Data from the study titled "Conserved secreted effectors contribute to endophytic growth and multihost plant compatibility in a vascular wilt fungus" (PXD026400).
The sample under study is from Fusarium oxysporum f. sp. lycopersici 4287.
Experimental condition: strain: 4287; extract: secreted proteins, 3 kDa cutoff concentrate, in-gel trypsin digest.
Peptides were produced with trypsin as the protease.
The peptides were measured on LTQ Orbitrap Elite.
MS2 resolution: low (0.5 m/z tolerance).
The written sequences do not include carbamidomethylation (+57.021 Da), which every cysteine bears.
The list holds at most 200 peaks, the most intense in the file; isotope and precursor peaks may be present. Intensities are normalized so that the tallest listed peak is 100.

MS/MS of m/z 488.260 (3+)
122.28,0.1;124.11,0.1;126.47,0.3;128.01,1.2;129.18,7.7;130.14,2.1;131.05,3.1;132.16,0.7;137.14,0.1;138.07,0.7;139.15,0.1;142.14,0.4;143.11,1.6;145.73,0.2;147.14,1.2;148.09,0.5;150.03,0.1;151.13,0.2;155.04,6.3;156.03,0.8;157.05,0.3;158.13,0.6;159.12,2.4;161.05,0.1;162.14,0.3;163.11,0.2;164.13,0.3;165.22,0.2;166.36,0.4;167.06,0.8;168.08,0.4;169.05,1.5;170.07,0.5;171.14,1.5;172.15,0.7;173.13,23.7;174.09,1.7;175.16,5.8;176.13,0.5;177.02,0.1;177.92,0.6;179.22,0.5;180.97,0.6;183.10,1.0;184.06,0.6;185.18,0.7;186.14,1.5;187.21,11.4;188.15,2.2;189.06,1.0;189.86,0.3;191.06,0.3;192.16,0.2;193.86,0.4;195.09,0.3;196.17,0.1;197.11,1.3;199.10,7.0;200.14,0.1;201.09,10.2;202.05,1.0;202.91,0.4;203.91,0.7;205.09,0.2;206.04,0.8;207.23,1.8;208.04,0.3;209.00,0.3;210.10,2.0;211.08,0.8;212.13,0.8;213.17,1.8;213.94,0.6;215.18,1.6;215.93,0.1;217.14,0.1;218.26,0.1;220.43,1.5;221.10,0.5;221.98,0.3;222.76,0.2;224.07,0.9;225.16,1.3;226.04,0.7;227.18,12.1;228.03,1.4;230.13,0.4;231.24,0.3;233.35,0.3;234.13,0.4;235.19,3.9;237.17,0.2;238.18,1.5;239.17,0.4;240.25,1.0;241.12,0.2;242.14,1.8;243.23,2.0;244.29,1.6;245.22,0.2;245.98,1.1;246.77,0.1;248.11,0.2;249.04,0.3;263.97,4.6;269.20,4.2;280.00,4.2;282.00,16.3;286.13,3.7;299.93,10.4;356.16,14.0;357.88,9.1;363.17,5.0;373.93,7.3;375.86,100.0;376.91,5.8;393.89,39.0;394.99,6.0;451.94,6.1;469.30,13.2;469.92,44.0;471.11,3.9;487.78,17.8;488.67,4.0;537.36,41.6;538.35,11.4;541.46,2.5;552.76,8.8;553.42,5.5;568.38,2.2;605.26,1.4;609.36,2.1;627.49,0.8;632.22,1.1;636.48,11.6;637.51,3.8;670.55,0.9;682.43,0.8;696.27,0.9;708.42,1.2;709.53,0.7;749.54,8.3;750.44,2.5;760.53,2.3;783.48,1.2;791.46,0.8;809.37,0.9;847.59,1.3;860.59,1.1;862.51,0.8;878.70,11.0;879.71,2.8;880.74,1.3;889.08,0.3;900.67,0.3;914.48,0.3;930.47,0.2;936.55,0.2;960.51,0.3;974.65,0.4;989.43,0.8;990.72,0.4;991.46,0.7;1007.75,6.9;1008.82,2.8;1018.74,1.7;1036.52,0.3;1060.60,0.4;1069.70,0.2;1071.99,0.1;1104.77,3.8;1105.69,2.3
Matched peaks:
  537.36 y_4+
  173.13 a_2+
  636.48 y_5+
  538.35 y_4+ iso1
  878.70 y_7+
  201.09 b_2+
  357.88 b_7++
  552.76 y_9++
  749.54 y_6+
  1007.75 y_8+
  175.16 y_1+
  269.20 y_4++
  1104.77 y_9+
  637.51 y_5+ iso1
  879.71 y_7+ iso1
  1008.82 y_8+ iso1
  750.44 y_6+ iso1
  1105.69 y_9+ iso1
What it could be:
1) AEGTPEELVPHKR | 0.99
PTMs: none
Theoretical neutral mass: 1461.7576 Da
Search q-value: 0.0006
From protein: Glucose-6-phosphate isomerase (FOXG_07520, A0A0J9WMA0)
Position in protein: 452-464